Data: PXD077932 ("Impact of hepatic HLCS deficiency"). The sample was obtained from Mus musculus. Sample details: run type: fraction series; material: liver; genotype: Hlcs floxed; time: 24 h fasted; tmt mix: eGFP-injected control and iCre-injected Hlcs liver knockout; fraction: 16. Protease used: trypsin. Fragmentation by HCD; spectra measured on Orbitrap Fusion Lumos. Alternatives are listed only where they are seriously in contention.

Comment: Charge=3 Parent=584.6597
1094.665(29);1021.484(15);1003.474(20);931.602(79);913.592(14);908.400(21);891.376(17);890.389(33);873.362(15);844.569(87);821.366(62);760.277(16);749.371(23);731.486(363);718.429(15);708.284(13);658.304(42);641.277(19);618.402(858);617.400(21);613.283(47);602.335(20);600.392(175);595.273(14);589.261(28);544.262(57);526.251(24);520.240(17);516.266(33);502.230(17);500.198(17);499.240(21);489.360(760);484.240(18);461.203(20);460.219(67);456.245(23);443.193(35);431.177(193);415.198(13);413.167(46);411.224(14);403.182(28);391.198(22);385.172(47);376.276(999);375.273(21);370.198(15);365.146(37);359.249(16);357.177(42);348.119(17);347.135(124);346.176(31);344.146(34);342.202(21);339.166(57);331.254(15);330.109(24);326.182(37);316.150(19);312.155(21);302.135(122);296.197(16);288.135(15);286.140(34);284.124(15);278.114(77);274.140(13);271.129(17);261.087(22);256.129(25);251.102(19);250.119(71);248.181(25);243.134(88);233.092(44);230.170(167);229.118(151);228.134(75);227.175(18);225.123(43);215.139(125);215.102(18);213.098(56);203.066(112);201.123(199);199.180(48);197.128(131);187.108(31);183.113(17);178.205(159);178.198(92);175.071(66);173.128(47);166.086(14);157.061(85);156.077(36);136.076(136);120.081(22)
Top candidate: SDVEINYSLIEIK[+229.1629] 0.99
Modified residues: a TMT 6/10/11-plex tag on K13
Molecular formula: C76[13C]4H131N16[15N]O26
Intensity explained: 81%
Bonds covered: 11 of 12
From protein: BOS complex subunit NOMO1 (Nomo1, Q6GQT9)
Residues: 37-49
Organism: Mus musculus
Fragment ions:
imm(Y)	136.076
internal SL-CO	173.128
a2	175.071
internal SL-H2O	183.113
internal DV-CO	187.108
internal LI-CO	199.180
internal SL	201.123
b2	203.066
internal DV	215.102
internal EI-CO	215.139
internal EI-H2O	225.123
internal LI	227.175
internal IN	228.134
internal VE	229.118
whole tag	230.170
internal YS-H2O	233.092
internal EI	243.134
internal NY-CO	250.119
internal YS	251.102
a3	274.140
internal NY	278.114
b3-H2O	284.124
b3	302.135
internal EIN-H2O	339.166
internal VEI	342.202
internal DVE	344.146
internal NYS-H2O	347.135
internal EIN	357.177
y1-NH3	359.249
internal NYS	365.146
y1	376.276
internal INY	391.198
a4	403.182
b4-H2O	413.167
b4	431.177
internal VEIN	456.245
y2	489.360
a5	516.266
internal EINY	520.240
b5-H2O	526.251
b5	544.262
y3-H2O	600.392
y3	618.402
b6-NH3	641.277
b6	658.304
y4	731.486
b7	821.366
y5	844.569
b8-H2O	890.389
b8-NH3	891.376
b8	908.400
y6-H2O	913.592
y6	931.602
b9-H2O	1003.474
b9	1021.484
y7	1094.665